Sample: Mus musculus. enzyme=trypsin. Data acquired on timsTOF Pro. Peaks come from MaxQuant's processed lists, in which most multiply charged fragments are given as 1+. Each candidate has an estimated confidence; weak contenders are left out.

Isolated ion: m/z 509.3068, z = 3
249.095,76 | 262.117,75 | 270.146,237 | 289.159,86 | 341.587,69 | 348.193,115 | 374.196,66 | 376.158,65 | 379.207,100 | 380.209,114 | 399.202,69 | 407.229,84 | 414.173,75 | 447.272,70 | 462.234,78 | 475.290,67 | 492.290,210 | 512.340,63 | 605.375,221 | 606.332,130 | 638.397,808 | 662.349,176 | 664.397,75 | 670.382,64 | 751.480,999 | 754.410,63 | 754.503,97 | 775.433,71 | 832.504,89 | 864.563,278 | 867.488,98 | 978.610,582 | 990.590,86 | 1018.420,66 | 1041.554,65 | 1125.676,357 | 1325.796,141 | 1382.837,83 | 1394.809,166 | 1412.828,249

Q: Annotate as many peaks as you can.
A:
751.480  y_6
638.397  y_5
978.610  y_8
1125.676  y_9
864.563  y_7
1412.828  y_12
270.146  b_3-H2O
492.290  internal-ILQH
662.349  b_6
1394.809  y_12-H2O
1325.796  y_11
348.193  internal-SLF
379.207  internal-LQH
462.234  internal-SLFN
262.117  internal-FN
775.433  b_7

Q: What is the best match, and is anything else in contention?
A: ISSLFNILQHILK
Reliability: firm

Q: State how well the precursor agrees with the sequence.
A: That is an error of -2.8 ppm, since the calculated m/z is 509.3082.

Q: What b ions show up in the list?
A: b6 and b7.

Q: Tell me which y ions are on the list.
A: y5, y6, y7, y8, y9, y11 and y12.